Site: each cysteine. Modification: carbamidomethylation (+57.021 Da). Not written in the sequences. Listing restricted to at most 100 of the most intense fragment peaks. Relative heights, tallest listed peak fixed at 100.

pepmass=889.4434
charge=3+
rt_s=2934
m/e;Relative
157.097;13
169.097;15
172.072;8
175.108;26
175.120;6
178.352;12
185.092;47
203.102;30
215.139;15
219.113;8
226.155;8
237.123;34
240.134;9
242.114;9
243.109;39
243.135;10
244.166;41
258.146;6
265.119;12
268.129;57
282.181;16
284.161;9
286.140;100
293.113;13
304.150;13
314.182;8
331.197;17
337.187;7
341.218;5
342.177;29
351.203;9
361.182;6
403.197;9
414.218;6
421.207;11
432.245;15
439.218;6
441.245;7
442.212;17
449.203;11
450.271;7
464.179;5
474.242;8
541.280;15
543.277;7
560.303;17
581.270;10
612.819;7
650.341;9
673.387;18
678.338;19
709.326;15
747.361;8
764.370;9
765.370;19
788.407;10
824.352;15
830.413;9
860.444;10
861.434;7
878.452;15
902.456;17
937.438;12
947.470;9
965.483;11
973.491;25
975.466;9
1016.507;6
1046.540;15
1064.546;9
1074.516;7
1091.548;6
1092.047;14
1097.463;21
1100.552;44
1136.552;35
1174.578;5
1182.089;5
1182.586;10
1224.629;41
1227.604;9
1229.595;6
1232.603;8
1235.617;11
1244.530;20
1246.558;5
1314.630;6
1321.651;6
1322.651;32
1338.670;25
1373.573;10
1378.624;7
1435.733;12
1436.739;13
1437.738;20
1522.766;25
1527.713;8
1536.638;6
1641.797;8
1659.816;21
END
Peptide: TTTYPALCVHSLSVYANDIQTSPK
Posterior probability: 0.99
Runners-up: n/a
PTMs: only the fixed ones; Precursor mass error: +1.0 ppm; Explained intensity: 55%; Cleavages seen: 18 of 23; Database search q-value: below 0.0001; Stretches of unproven order: P5-A6, L7-V9, P23-K24
Matched peaks: 244.166: y2, 331.197: y3, 432.245: y4, 560.303: y5, 673.387: y6, 788.407: y7, 902.456: y8, 973.491: y9, 1136.552: y10, 1235.617: y11, 1322.651: y12, 1435.733: y13, 1522.766: y14, 1659.816: y15, 830.413: y15++, 1016.507: y18++, 1100.552: y20++, 1182.089: y21++, 1232.603: y22++, 203.102: b2, 304.150: b3, 226.155: y2-H2O, 157.097: y3-H2O++, 543.277: y5-NH3, 1641.797: y15-H2O, 1091.548: y20-H2O++, 1092.047: y20-NH3++, 185.092: b2-H2O, 286.140: b3-H2O, 449.203: b4-H2O, 175.108: a2, 169.097: internal PA, 237.123: internal TY-CO, 265.119: internal TY, 282.181: internal PAL, 421.207: internal SVYA, 442.212: internal PALC, 464.179: internal YAND, 541.280: internal PALCV, 678.338: internal PALCVH, 1182.586: y21++ iso1, 1436.739: y13 iso1, 1437.738: y13 iso2

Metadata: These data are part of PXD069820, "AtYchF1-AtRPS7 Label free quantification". Material from Arabidopsis thaliana was analysed. Experimental condition: material: whole seedlings; time: 11 days old. Digestion of the proteins employed trypsin. These are HCD spectra acquired on Orbitrap Fusion Lumos.